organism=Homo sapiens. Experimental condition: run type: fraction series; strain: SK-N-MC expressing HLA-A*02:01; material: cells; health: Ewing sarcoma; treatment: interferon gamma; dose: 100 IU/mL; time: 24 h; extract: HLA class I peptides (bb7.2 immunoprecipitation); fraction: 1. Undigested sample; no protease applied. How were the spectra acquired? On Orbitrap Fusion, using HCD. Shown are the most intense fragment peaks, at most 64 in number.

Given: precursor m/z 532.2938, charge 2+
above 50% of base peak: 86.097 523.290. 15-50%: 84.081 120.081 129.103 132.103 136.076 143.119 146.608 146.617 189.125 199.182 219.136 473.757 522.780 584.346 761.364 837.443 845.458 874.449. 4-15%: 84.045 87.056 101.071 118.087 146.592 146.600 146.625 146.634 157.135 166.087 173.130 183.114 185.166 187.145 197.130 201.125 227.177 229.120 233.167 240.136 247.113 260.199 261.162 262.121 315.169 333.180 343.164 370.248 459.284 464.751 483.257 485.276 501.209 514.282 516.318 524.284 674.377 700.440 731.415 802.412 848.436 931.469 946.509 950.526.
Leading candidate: KLQDVFNTV
Match confidence: firm, 99%
Lower-ranked matches: none
Formula: C48H78N12O15
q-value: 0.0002
Measured neutral mass: 1062.573 Da
Stretches of unproven order: K1-Q3
Matched peaks:
86.097 → immonium L/I
523.290 → parent-H2O++
120.081 → immonium F
84.081 → immonium K-NH3
845.458 → b7+
473.757 → b8++
584.346 → b5+
219.136 → y2+
118.087 → y1+
731.415 → b6+
946.509 → b8+
84.045 → immonium Q-NH3
201.125 → y2-H2O+
485.276 → b4+
370.248 → b3+
101.071 → immonium Q
87.056 → immonium N
315.169 → y3-H2O+
464.751 → b8-H2O++
343.164 → int(QDV)
262.121 → int(FN)
333.180 → y3+